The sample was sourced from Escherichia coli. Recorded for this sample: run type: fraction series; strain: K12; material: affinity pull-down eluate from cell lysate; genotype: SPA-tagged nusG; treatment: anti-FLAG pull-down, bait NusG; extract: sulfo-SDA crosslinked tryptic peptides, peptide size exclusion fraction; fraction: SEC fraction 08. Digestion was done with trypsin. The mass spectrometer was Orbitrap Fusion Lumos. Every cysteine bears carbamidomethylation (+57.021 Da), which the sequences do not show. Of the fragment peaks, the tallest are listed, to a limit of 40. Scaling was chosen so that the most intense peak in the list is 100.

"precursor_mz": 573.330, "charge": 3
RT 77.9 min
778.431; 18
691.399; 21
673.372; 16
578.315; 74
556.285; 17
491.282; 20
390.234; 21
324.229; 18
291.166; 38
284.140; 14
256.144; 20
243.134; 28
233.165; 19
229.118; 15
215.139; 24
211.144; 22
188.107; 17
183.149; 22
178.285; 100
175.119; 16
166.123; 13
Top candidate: ELIPLLFNSISTVSGK [probable]
PTMs: none
Molecular formula: C79H132N18O24
Monoisotopic mass: 1716.9662 Da
Explained intensity: 58%
Cleavages seen: 7 of 15
Source protein: HTH-type transcriptional regulator GadW (gadW, P63202)
Measured neutral mass: 1716.968 Da
Fragment ions:
y3	291.166
y4	390.234
y5	491.282
y6	578.315
y7	691.399
y8	778.431
b2	243.134
y13-NH3++	673.372
a2	215.139
int(IP-CO)	183.149
int(IP)	211.144
int(LIP)	324.229